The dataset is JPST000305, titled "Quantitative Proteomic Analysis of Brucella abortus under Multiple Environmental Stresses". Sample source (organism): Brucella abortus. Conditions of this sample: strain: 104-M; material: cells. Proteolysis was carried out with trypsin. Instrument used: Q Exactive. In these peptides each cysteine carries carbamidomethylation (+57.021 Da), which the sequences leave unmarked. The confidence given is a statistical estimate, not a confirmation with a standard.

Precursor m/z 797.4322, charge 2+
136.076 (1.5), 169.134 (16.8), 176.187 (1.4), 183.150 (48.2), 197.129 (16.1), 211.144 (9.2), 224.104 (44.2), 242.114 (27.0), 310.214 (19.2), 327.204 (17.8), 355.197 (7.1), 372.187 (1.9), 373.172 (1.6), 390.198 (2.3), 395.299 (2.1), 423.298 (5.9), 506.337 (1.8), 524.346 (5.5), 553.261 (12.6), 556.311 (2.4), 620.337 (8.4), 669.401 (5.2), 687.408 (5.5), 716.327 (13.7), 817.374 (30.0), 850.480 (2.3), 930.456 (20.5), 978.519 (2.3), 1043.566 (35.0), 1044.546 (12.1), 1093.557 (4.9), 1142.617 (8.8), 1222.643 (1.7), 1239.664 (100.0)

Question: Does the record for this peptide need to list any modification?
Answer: Nope.

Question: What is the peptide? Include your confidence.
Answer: GSPIPVLITYYQDK
Posterior probability: 0.99

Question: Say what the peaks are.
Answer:
| m/z | ion |
|---|---|
| 390.198 | y3 |
| 553.261 | y4 |
| 716.327 | y5 |
| 817.374 | y6 |
| 930.456 | y7 |
| 1142.617 | y9 |
| 1239.664 | y10 |
| 620.337 | y10++ |
| 242.114 | b3 |
| 355.197 | b4 |
| 372.187 | y3-H2O |
| 373.172 | y3-NH3 |
| 1222.643 | y10-NH3 |
| 224.104 | b3-H2O |
| 327.204 | a4 |
| 169.134 | PV-CO internal |
| 183.150 | PI-CO internal |
| 197.129 | PV internal |
| 211.144 | PI internal |
| 310.214 | IPV internal |
| 423.298 | IPVL internal |
| 524.346 | PVLIT internal |
| 687.408 | PVLITY internal |
| 136.076 | immonium Y |